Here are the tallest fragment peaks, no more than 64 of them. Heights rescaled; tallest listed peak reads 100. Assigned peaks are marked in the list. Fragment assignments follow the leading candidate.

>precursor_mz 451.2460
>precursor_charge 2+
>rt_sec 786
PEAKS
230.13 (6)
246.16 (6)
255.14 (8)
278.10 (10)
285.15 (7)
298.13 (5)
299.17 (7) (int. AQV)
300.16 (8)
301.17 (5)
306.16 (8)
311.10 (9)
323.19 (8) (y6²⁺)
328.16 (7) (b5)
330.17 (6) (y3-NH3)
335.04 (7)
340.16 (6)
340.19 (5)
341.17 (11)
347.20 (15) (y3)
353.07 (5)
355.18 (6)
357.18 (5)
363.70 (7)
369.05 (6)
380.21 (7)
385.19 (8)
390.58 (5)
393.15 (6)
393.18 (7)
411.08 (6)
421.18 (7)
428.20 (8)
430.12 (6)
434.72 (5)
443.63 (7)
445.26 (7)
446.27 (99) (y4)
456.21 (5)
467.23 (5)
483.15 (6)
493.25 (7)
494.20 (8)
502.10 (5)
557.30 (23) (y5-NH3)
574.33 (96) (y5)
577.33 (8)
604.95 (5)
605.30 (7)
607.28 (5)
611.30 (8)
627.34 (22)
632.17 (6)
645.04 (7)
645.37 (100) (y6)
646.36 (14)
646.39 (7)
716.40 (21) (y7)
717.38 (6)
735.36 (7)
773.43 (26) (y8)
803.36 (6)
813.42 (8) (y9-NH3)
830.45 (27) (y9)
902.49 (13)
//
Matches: {"AGGAAQVTAR": "very high"}
Mods: none | Formula: C36H64N14O13 | Calculated monoisotopic mass: 900.4777 Da | Error: -0.3 ppm | Intensity explained: 55% | Bonds covered: 7 of 9 | Protein: Molybdenum-pterin binding protein mopB (mopB, A0A0H3C3B5) | Protein positions: 76-85 | Neutral mass: 900.477 Da | Order not shown by the fragments: T8-R10

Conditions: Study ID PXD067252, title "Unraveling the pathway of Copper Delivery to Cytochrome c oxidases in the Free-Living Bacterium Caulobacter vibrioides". The sample analysed here came from Caulobacter vibrioides NA1000. The study examines how Caulobacter vibrioides delivers copper to its aa3-type and cbb3-type cytochrome c oxidases, including the roles of the FixI ATPase, the PccA chaperone, CtaG and the outer membrane receptor TccA. Label-free proteomics compared whole-cell proteomes of wild type and Cu-trafficking or oxidase mutants, and of cells grown aerobically or microaerobically in PYE medium. Recorded for this sample: strain: NA1000; material: whole cells. The protease used was trypsin. Acquired on timsTOF Pro.